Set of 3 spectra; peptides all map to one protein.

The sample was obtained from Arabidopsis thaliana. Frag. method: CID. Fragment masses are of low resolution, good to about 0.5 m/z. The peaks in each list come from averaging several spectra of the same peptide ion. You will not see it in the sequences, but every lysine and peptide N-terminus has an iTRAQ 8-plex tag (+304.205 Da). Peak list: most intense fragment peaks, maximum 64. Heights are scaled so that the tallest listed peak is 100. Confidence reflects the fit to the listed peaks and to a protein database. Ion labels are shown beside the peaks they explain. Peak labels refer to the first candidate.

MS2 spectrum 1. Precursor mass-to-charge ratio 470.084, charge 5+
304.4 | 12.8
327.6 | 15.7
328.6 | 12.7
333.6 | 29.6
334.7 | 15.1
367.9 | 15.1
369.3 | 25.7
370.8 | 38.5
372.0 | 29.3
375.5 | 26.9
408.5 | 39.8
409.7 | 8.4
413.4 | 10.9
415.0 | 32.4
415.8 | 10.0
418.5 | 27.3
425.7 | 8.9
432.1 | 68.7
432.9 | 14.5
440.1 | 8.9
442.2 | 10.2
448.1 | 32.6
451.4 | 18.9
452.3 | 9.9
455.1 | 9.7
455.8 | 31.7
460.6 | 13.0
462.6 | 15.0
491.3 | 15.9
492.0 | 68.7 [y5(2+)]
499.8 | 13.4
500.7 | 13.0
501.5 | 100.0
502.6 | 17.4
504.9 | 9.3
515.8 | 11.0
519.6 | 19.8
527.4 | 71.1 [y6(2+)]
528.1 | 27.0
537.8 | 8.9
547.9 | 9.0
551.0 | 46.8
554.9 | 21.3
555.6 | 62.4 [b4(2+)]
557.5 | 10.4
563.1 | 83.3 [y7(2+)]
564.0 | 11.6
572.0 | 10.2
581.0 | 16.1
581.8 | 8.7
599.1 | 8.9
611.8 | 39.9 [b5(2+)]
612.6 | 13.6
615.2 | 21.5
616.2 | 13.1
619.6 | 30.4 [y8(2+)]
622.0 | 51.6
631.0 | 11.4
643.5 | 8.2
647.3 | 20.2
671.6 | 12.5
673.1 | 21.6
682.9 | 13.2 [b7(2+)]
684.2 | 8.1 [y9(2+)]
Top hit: KNEEIAAFLDKR
Estimated confidence: very high, 98%

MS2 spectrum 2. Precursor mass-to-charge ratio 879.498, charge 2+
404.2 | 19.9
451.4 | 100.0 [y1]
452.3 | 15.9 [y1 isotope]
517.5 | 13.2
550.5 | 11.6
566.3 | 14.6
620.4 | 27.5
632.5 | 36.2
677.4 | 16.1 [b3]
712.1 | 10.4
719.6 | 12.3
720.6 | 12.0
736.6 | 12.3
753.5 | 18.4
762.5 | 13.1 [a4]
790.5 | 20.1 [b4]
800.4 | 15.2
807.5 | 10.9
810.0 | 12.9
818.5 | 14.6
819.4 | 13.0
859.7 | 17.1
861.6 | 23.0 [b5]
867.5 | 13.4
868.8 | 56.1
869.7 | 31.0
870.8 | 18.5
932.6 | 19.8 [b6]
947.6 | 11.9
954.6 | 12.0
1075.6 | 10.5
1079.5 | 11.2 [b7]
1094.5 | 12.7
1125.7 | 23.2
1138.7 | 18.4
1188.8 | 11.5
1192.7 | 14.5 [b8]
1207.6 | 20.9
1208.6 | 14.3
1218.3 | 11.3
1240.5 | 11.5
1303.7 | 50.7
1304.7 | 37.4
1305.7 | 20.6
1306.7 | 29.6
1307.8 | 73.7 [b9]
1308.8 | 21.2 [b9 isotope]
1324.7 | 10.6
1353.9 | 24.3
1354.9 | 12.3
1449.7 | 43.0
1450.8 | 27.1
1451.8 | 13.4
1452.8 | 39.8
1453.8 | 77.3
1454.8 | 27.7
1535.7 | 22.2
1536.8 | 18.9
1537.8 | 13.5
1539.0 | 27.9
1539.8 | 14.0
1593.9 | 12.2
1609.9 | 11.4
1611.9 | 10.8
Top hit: NEEIAAFLDK
Estimated confidence: very high, 99%

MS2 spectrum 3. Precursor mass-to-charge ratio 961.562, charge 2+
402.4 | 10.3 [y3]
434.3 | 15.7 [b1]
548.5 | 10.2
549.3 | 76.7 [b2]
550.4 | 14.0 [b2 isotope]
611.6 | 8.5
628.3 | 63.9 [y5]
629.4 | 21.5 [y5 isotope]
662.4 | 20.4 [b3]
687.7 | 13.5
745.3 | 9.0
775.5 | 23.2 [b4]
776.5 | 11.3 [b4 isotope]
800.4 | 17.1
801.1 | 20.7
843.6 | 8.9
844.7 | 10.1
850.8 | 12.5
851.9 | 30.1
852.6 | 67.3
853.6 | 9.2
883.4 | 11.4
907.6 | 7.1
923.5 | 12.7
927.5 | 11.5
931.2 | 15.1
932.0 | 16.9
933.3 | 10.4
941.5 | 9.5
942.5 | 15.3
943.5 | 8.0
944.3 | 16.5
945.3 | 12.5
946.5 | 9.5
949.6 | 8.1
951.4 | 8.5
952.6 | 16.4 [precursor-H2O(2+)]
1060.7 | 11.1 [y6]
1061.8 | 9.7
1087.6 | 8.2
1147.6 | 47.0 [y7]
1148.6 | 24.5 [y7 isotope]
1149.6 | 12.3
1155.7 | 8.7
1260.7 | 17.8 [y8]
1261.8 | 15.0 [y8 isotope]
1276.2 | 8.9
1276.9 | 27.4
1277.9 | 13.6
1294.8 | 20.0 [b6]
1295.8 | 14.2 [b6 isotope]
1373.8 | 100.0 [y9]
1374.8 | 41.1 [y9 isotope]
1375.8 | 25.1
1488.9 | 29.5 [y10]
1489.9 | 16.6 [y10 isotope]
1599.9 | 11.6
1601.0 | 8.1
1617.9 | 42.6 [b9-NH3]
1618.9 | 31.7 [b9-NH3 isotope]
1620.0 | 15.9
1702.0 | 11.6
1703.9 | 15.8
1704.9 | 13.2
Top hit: EDLLSKPENIR
Estimated confidence: very high, 99%

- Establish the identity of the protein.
  Polyprotein of EF-Ts, chloroplastic (PETs, Q9SZD6).

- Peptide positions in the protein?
  KNEEIAAFLDKR (347-358), NEEIAAFLDK (348-357), EDLLSKPENIR (884-894).

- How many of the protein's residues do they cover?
  Together they cover 23 out of 953 residues (2%).